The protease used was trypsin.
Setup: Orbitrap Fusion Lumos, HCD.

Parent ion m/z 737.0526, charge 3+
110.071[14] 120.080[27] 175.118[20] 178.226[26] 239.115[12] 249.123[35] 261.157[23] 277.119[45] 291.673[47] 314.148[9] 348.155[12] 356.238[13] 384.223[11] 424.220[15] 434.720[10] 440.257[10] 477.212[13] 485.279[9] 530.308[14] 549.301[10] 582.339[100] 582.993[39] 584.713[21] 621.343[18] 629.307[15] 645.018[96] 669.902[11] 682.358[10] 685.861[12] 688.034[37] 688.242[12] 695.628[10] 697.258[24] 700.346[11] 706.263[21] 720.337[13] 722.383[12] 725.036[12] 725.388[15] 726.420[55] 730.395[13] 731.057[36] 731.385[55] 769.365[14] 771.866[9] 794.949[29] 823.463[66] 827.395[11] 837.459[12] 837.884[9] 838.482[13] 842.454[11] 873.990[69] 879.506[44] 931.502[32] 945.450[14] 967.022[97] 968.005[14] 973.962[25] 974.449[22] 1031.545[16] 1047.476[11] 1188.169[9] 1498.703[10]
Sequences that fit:
- FEADTGHNDVALLDLARPVR - fairly high
Mods: none
Molecular formula: C96H153N29O31
Calculated mass: 2208.1287 Da
Intensity explained: 49%
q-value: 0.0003
Measured neutral mass: 2208.136 Da
Peak identities: H immonium = 110.071; F immonium = 120.080; y1 = 175.118; a2 = 249.123; b2 = 277.119; b3 = 348.155; y6^2 = 356.238; y18^3 = 645.018; y19^3 = 688.034; y13^2 = 726.420; p-H2O^3 = 731.057; p-NH3^3 = 731.385; y14^2 = 794.949; y15^2 = 823.463; y16^2 = 873.990; y17^2 = 931.502; y18^2 = 967.022; y19^2 = 1031.545; b14 = 1498.703